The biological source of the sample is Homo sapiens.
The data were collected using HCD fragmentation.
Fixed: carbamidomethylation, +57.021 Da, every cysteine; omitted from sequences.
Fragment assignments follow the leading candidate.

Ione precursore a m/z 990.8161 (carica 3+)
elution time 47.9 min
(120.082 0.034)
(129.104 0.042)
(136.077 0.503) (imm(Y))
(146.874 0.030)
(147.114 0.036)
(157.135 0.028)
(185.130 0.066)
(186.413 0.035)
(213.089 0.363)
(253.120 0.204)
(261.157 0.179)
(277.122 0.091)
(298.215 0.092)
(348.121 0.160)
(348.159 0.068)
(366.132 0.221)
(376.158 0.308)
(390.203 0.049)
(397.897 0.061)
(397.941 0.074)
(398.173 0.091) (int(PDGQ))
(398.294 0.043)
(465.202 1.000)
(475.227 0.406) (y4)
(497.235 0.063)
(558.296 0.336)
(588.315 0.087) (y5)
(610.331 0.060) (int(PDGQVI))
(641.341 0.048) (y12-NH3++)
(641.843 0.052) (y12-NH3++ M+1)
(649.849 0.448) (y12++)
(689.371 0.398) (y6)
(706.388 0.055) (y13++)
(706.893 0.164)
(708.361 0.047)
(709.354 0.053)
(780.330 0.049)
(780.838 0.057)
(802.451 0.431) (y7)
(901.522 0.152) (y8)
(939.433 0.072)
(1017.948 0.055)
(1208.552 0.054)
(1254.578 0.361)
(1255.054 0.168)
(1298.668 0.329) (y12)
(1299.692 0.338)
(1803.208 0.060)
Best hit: M(+15.99)ATAASSSSLEKSYELPDGQVITIGNER (prob. 90%)
Modified residues: oxidation on M1
Elemental formula: C124H204N34O48S
Calculated monoisotopic mass: 2969.4288 Da
Mass error: -0.8 ppm
Explained intensity: 38%
Backbone bonds with an ion: 7 of 27
Neutral mass: 2969.426 Da
Residues the ladder does not order: M1-E15, P17-Q20, G25-R28